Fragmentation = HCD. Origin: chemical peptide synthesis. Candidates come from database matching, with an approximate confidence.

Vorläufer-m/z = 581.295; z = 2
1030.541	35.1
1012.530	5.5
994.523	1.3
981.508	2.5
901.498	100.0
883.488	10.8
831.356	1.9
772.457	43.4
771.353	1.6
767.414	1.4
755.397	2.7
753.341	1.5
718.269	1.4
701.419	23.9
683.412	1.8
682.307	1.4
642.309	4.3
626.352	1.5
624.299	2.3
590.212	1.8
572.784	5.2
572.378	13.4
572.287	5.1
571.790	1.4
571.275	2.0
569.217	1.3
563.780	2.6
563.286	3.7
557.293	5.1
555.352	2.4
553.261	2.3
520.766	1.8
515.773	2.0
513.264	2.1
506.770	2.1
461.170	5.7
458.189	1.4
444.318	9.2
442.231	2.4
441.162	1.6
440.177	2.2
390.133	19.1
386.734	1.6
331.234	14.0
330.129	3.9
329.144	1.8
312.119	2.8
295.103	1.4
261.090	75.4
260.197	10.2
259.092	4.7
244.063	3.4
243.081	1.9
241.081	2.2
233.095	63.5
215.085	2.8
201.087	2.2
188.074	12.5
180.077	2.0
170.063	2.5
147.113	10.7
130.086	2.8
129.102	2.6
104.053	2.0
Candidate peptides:
1. MEEAEQLALK	near certain
PTMs: none | Chemical formula: C49H84N12O18S | Theoretical neutral mass: 1160.5747 Da | Matched intensity: 87% | Precursor neutral mass: 1160.575 Da | Residues the ladder does not order: none
Ion assignments: 104.05 [imm M], 129.10 [y1-H2O], 130.09 [y1-NH3], 147.11 [y1], 201.09 [int. EA], 233.10 [a2], 241.08 [int. EE-H2O], 243.08 [b2-H2O], 259.09 [int. EE], 260.20 [y2], 261.09 [b2], 312.12 [int. EEA-H2O], 329.14 [int. AEQ], 330.13 [int. EEA], 331.23 [y3], 386.73 [y7²⁺], 390.13 [b3], 442.23 [int. AEQL], 444.32 [y4], 458.19 [int. EAEQ], 461.17 [b4], 506.77 [y9-H2O²⁺], 515.77 [y9²⁺], 555.35 [y5-NH3], 572.29 [prec-H2O²⁺], 572.38 [y5], 572.78 [prec-NH3²⁺], 590.21 [b5], 683.41 [y6-H2O], 701.42 [y6], 718.27 [b6], 772.46 [y7], 831.36 [b7], 883.49 [y8-H2O], 901.50 [y8], 1012.53 [y9-H2O], 1030.54 [y9]